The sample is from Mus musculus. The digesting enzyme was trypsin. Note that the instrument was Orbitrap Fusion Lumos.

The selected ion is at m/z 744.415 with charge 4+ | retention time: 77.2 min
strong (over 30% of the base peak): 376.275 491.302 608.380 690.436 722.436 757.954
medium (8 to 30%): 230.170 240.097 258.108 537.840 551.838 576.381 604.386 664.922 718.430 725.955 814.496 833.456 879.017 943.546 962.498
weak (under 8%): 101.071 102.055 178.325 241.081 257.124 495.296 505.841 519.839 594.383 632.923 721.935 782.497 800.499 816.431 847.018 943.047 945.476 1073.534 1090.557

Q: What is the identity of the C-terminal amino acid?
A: It is lysine (K).

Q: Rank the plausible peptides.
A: {"[TMT6plex]-K[TMT6plex]TPM[Oxidation]GIILDALEQQEDNIN[Deamidated]K[TMT6plex]": "98%"}

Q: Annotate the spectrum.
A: 101.071 immonium Q, 102.055 immonium E, 230.170 tag ion, 240.097 internal EQ-H2O, 257.124 internal QQ, 258.108 internal EQ, 376.275 y1, 491.302 y2, 495.296 b5²⁺, 551.838 b6²⁺, 604.386 y3, 608.380 b7²⁺, 664.922 b8²⁺, 718.430 y4, 722.436 b9²⁺, 757.954 b10²⁺, 814.496 b11²⁺, 816.431 y5-NH3, 833.456 y5, 879.017 b12²⁺, 943.047 b13²⁺, 945.476 y6-NH3, 962.498 y6, 1073.534 y7-NH3, 1090.557 y7